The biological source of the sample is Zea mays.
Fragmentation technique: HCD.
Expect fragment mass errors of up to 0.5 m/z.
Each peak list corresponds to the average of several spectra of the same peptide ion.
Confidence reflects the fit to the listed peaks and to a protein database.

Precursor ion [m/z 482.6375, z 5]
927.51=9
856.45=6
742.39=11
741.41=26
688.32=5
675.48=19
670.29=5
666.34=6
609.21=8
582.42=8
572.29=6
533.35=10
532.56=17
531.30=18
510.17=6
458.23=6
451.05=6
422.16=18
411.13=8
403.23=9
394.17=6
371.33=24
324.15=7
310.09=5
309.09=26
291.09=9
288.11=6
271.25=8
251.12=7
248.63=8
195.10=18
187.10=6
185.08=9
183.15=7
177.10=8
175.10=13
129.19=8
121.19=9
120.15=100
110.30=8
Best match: GHNIFDDGGFGEVHADPIKVER
Est. probability: 0.99
Modified residues: none | Formula: C106H157N31O34 | Cleavages seen: 10 of 21
Assignments: 120.15 is Imm-F | 741.41 is y6 | 309.09 is b3 | 371.33 is y6²⁺ | 675.48 is y12²⁺ | 531.30 is y4 | 422.16 is b4 | 195.10 is b2 | 175.10 is y1 | 742.39 is y6 M+1 | 927.51 is y8 | 403.23 is y3 | 291.09 is b3-H2O | 582.42 is y10²⁺ | 177.10 is b2-H2O | 394.17 is a4